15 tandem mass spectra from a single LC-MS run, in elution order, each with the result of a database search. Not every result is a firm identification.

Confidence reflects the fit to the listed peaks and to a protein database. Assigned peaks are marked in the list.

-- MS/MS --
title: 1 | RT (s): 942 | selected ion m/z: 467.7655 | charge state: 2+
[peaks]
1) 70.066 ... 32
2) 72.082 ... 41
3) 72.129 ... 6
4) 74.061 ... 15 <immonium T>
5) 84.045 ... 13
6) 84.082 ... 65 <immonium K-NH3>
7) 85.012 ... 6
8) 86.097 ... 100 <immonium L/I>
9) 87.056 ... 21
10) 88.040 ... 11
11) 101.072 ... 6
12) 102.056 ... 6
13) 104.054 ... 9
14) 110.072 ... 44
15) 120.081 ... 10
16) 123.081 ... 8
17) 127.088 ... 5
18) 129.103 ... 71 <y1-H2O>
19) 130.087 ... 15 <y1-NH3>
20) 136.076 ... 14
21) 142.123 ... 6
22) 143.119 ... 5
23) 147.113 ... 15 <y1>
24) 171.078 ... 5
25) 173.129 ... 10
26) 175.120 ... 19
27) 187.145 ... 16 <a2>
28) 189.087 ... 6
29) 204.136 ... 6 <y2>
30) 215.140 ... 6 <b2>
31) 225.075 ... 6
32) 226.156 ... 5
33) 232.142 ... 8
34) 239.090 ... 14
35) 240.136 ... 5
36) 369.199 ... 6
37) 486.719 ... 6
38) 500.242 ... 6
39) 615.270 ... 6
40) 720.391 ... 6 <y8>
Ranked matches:
  ITSGTASIGK (50%)

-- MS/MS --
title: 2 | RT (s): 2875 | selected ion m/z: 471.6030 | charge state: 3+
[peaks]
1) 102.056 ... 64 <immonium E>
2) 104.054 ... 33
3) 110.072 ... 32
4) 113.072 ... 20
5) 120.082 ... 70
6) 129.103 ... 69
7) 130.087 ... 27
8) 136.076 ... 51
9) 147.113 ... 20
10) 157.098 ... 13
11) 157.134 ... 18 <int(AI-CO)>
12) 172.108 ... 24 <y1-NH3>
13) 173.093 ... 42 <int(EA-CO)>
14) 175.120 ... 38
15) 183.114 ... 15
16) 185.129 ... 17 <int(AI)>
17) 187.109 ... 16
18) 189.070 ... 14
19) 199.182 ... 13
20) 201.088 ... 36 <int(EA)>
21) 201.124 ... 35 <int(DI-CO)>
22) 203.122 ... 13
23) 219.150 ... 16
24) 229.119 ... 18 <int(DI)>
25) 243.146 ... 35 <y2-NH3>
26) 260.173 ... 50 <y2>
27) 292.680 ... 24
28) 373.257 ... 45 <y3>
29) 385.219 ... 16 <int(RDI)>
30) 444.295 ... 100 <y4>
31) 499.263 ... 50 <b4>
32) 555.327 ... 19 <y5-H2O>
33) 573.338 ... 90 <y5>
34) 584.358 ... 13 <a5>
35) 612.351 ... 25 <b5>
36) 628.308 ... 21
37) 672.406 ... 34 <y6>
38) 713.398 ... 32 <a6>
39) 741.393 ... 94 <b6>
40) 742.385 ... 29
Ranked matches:
  LNRDIEVEAIAR(+14.02) (60%)

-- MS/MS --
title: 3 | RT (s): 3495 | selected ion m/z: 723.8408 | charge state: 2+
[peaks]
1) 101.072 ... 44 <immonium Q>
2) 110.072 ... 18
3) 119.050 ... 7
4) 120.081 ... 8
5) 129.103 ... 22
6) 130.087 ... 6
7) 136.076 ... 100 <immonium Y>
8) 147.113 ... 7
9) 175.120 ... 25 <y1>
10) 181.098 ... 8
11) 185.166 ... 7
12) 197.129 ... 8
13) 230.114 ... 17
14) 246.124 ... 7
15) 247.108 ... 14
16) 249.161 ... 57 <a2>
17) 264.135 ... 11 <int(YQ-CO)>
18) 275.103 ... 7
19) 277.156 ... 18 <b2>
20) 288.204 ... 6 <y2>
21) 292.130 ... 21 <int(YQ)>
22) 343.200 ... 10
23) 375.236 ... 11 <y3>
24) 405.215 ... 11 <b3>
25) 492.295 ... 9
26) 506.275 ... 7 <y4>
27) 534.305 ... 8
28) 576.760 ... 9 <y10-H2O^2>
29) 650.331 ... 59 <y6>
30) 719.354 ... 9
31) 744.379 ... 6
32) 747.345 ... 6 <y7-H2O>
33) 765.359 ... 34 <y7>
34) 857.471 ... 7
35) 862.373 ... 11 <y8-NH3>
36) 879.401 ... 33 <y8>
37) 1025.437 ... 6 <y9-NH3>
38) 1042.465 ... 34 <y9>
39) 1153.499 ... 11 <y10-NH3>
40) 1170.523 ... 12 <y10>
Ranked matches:
  LYQYNN(+0.98)GSMSLR (99%)
Modifications: deamidation on N6 | Precursor mass error: +4.2 ppm | Intensity explained: 74% | Residues whose order the peaks leave open: L1-Y2, G7-S8

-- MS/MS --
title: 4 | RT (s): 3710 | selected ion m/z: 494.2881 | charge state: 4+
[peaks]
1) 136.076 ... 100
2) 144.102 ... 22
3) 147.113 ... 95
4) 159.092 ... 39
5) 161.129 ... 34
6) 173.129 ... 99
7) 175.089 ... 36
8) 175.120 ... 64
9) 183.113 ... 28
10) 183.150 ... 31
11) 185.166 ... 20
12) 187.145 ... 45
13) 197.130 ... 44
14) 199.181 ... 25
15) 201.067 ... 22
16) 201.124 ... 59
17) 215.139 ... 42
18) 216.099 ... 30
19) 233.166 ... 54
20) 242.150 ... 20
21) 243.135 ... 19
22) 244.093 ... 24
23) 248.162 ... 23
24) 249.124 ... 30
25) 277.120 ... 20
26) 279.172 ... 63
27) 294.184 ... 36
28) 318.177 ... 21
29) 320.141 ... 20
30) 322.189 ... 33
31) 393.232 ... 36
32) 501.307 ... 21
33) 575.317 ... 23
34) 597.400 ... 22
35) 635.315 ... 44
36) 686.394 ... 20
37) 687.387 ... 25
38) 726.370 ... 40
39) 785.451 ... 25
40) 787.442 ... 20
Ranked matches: none found

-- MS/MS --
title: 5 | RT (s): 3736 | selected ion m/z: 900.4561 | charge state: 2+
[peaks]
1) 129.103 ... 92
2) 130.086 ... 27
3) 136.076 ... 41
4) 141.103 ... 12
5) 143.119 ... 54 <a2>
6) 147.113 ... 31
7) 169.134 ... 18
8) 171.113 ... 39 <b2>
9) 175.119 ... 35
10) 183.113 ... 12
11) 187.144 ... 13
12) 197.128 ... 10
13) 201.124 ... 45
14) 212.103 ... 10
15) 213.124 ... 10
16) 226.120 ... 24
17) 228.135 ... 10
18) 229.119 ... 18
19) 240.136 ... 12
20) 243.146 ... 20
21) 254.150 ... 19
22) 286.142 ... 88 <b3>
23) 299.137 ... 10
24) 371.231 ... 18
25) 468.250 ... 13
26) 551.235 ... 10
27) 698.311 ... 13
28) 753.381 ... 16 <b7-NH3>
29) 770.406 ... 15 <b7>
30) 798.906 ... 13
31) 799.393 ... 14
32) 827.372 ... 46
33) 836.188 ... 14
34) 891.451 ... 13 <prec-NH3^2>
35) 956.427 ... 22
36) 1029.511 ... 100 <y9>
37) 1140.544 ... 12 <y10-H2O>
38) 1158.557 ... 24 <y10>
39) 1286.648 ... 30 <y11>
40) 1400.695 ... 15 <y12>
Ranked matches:
  GIDLNKEPTREPMDAL via the M+1 peak (90%)
Modifications: none | Intensity explained: 39% | Residues whose order the peaks leave open: G1-I2, P8-L16

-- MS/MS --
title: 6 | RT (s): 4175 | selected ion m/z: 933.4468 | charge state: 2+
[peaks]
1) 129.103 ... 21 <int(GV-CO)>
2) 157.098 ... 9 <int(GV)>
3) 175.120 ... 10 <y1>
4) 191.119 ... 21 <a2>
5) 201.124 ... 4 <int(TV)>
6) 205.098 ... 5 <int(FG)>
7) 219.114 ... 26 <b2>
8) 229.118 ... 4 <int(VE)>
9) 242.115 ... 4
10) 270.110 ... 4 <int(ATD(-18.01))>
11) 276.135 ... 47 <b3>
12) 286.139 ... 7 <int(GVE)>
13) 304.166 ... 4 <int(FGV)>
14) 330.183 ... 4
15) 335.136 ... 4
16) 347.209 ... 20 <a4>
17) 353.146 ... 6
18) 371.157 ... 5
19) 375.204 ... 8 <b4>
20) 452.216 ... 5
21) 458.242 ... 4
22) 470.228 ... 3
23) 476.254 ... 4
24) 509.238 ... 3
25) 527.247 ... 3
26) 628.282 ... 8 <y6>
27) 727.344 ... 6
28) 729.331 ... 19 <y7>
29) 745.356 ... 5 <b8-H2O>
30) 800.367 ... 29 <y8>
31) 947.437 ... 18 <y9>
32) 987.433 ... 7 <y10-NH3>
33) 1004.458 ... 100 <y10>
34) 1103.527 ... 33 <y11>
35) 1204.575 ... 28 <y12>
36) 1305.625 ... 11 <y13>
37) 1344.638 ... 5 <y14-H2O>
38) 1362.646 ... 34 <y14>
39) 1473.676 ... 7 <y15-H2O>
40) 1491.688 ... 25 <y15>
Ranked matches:
  AFGVEGTTVGFATD(-18.01)GANNR (85%)
Modifications: dehydration on D14 | Precursor mass error: +4.6 ppm | Intensity explained: 91% | Residues whose order the peaks leave open: A1-F2, D14-N18

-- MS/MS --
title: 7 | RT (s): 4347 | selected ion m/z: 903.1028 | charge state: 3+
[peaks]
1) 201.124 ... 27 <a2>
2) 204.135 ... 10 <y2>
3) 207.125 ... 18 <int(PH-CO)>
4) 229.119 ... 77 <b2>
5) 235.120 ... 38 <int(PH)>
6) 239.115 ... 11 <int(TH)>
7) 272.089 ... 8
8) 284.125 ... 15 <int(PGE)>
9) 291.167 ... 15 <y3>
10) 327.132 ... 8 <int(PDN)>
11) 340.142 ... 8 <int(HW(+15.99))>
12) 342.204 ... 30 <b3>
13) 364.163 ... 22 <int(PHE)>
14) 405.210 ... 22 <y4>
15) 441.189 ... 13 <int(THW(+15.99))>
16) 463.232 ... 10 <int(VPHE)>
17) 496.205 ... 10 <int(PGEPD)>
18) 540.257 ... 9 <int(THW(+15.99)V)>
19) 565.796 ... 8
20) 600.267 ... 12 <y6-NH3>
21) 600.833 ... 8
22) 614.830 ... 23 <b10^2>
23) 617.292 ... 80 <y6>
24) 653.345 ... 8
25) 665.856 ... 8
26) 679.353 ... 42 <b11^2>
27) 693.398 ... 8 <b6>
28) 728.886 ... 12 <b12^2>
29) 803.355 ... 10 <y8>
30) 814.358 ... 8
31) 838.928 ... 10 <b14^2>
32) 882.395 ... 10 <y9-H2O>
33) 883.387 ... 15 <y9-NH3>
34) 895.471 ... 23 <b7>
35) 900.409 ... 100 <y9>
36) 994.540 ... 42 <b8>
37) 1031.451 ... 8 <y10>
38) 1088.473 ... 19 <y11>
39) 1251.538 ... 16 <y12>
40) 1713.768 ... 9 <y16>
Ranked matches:
  VEIITHW(+15.99)VPHEVYGMPGEPDNSGK (98%)
Modifications: oxidation on W7 | Precursor mass error: +4.3 ppm | Intensity explained: 94% | Residues whose order the peaks leave open: V1-E2, I4-H6, P9-H10, G17-E18, P19-D20, G23-K24

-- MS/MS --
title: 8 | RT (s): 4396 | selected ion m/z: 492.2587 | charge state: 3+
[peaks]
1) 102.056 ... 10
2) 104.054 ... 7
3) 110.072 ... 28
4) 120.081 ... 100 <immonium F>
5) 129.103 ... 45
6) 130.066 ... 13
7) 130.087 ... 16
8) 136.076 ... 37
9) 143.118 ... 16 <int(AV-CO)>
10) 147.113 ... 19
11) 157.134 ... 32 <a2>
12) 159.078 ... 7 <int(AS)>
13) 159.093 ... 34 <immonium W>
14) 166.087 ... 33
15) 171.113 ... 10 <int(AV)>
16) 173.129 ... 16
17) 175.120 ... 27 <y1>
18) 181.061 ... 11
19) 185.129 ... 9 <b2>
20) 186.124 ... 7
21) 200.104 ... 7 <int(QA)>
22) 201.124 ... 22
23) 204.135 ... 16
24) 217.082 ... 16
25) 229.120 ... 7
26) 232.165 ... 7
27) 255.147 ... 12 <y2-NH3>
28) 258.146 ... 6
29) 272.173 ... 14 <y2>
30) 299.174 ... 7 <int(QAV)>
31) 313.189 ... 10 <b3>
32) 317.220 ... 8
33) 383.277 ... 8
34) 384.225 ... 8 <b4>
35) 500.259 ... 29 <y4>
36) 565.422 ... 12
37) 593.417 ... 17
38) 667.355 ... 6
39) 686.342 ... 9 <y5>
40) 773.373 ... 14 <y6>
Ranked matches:
  AIQAVFASWNNPR via the M+1 peak (99%)
Modifications: none | Intensity explained: 49% | Protein: Pyruvate, phosphate dikinase (ppsA, Q1Q177) | Residues whose order the peaks leave open: A1-I2, V5-A7

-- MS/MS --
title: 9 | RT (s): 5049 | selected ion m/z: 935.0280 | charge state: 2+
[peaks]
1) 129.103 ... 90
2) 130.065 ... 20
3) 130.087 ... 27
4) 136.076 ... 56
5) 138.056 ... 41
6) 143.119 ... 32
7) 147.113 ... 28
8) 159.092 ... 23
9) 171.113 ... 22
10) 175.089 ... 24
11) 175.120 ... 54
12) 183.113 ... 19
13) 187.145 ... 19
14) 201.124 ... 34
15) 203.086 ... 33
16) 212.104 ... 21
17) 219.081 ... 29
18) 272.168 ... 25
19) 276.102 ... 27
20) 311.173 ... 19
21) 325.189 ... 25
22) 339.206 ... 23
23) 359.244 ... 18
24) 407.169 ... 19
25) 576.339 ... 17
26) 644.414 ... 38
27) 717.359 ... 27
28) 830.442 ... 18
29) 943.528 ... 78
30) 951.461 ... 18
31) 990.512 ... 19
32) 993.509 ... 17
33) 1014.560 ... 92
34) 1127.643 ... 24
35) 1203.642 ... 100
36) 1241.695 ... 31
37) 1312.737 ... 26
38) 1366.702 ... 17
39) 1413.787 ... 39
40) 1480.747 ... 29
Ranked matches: no reliable match

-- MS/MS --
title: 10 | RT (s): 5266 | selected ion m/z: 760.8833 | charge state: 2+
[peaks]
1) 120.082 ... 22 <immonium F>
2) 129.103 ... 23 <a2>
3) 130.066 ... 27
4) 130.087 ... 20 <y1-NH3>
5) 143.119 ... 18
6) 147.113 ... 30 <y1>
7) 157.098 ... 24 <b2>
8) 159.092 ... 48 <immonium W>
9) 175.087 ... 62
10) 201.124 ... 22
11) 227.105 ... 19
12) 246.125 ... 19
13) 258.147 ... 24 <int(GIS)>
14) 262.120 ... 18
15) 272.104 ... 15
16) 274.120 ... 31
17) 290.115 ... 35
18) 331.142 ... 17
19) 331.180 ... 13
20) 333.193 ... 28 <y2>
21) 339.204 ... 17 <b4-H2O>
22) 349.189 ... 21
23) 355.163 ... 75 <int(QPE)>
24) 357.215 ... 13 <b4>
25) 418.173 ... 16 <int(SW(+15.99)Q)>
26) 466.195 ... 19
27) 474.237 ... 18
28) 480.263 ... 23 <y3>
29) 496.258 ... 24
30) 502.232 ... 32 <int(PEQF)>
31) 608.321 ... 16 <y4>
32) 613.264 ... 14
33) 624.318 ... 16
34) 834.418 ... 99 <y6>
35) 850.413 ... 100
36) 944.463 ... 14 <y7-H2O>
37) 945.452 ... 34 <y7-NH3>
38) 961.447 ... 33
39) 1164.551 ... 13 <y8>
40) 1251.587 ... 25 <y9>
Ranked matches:
  VGISW(+15.99)QPEQFWK (50%)
  VGISWQPEQFW(+15.99)K (20%)
Localization is not certain.

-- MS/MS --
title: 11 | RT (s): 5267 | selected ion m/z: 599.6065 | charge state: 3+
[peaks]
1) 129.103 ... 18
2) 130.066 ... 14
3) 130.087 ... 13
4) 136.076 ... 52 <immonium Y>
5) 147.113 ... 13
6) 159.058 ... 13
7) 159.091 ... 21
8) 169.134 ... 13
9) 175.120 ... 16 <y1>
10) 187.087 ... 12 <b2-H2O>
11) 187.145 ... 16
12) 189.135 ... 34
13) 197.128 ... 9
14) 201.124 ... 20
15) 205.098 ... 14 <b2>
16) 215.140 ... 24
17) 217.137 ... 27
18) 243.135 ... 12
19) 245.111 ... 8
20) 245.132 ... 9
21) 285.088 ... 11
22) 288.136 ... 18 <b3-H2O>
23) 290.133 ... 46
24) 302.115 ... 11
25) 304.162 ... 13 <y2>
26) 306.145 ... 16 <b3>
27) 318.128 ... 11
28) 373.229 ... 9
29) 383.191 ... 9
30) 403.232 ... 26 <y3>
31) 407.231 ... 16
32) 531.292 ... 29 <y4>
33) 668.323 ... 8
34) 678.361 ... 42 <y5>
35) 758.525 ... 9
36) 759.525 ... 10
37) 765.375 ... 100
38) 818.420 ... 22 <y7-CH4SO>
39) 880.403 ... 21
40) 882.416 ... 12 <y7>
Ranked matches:
  FGTIYSDMGM(+15.99)FQVD(+14.02)R (55%)
  FGTIYSDMGM(+15.99)FQVDR(+14.02) (30%)
Localization is not certain.

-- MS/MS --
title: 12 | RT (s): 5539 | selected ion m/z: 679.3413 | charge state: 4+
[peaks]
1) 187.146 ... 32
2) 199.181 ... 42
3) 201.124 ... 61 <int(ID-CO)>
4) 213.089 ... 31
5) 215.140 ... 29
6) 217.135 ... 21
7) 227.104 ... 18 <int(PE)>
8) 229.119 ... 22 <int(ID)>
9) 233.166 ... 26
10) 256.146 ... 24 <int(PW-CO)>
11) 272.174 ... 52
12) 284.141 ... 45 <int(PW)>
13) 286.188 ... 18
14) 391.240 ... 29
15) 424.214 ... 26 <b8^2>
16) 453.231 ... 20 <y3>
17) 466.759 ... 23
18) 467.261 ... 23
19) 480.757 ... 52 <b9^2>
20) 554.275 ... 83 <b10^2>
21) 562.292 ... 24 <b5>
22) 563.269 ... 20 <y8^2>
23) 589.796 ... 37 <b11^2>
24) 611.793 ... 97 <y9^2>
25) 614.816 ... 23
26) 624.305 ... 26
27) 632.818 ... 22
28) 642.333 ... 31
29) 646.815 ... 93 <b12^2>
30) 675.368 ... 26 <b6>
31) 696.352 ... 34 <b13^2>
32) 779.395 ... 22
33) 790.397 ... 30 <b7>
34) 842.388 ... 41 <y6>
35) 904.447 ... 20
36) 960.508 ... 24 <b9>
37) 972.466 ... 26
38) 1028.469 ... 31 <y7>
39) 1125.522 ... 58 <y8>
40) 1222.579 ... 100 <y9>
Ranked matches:
  GRPNHIDGLM(+15.99)ANVVPPWYPEMFR via the M+2 peak (99%)
Modifications: oxidation on M10 | Intensity explained: 66% | Protein: Putative hydroxylamine oxidoreductase hao (hao, Q1Q5N7) | Residues whose order the peaks leave open: G1-H5, Y18-E20, M21-R23

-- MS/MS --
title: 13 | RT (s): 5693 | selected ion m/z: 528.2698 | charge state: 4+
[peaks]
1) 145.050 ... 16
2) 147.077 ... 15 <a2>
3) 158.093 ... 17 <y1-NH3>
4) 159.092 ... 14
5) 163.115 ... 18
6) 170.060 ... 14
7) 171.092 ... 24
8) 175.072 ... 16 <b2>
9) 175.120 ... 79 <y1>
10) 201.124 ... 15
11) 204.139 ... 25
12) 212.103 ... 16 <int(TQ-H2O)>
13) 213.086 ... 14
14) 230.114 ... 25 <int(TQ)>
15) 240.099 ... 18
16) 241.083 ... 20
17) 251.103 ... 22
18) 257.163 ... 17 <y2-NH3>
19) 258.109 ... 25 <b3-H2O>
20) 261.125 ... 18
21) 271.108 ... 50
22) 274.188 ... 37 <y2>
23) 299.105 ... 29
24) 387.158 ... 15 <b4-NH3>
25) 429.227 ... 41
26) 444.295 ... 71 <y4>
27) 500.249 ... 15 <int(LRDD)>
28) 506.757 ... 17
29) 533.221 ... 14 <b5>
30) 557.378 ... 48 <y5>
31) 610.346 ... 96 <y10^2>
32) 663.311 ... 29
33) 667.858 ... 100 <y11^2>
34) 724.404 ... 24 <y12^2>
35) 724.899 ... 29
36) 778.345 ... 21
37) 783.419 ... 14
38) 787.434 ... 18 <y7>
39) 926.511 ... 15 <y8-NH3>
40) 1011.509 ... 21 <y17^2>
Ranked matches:
  SSTQEELDYLRDDLGLVR via the M+1 peak (99%)
Modifications: none | Intensity explained: 60% | Residues whose order the peaks leave open: T3-E5, Y9-R11, G15-L16

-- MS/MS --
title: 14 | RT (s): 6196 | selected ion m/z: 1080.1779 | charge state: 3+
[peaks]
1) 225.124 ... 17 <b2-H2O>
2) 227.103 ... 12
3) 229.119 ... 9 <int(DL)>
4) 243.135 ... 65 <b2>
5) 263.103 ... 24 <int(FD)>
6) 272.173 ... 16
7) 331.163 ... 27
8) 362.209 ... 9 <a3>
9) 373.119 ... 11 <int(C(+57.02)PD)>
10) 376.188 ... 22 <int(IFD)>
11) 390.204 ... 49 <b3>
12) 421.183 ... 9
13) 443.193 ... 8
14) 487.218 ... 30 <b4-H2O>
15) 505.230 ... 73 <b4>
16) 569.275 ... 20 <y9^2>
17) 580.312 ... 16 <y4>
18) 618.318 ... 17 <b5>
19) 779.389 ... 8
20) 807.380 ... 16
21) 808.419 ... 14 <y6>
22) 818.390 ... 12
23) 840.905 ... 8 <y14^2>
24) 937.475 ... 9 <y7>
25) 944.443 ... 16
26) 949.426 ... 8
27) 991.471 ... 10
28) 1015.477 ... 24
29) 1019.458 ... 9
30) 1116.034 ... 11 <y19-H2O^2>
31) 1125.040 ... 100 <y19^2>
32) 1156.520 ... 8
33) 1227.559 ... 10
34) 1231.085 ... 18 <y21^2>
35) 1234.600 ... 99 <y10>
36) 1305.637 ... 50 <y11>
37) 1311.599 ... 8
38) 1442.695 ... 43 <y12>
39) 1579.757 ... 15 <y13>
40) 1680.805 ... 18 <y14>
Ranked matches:
  (+27.99)-TIFDLC(+57.02)PDPGWLDTHHAPAEEVEYIER (90%)
Modifications: formylation on the N-terminus and carbamidomethylation on C6 | Precursor mass error: +12.5 ppm | Intensity explained: 79% | Residues whose order the peaks leave open: T1-I2, P7-D8, P9-D13, A19-E20, V22-E23, Y24-R27

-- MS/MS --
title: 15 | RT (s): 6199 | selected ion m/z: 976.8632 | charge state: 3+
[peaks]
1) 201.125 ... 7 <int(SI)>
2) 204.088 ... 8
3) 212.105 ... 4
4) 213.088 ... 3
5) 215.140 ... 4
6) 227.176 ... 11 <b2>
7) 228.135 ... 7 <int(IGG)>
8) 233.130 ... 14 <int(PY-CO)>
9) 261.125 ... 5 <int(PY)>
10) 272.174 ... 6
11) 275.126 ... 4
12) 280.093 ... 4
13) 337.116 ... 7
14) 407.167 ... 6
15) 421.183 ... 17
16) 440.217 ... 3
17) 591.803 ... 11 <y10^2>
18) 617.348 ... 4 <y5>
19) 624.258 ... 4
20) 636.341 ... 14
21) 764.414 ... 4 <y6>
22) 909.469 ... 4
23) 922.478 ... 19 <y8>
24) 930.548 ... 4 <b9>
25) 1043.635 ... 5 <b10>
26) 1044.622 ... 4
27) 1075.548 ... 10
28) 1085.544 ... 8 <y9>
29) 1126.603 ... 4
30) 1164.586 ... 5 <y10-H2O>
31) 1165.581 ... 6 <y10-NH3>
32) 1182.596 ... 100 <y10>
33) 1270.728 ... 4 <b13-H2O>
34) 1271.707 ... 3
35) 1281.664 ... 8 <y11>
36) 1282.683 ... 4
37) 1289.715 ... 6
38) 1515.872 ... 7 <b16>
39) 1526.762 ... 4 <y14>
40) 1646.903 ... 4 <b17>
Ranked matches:
  ILAGPLIHDIGTSIGGMVPYGTFNQTVR via the M+1 peak (90%)
Modifications: none | Intensity explained: 67% | Protein: UspA domain-containing protein (KsCSTR_29220, Q1Q5U2) | Residues whose order the peaks leave open: A3-D9, G11-I14, G21-T22, N24-R28

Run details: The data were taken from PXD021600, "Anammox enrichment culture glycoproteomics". The study covers Candidatus Kuenenia stuttgartensis and Candidatus Brocadia sapporoensis. Recorded for this sample: material: enrichment culture biomass. Protease for the digest: trypsin. Which instrument and fragmentation? Q Exactive and HCD.